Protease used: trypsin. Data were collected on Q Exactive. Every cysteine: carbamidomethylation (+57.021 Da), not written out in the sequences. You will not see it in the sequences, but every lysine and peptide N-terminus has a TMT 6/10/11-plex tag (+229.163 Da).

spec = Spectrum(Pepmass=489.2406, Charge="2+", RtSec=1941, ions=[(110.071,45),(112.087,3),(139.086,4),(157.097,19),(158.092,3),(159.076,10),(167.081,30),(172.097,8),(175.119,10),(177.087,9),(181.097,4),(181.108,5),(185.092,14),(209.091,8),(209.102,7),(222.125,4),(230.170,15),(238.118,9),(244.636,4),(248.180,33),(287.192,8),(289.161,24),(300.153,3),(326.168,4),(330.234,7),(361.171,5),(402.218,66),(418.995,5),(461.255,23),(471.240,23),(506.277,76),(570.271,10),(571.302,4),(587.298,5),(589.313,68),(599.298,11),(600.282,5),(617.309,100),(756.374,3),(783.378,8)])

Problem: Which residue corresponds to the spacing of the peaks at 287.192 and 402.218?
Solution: The gap equals 115.026 and corresponds to aspartate (D), which has a residue mass of 115.027.

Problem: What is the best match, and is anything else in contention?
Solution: GDSQPSAS
Estimated probability: 95%

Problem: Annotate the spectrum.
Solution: y2-H2O 159.076; y2 177.087; intact tag 230.170; b1 287.192; y4 361.171; b2 402.218; a3 461.255; b3-H2O 471.240; a4 589.313; b4-H2O 599.298; b4-NH3 600.282; b4 617.309; b6-H2O 783.378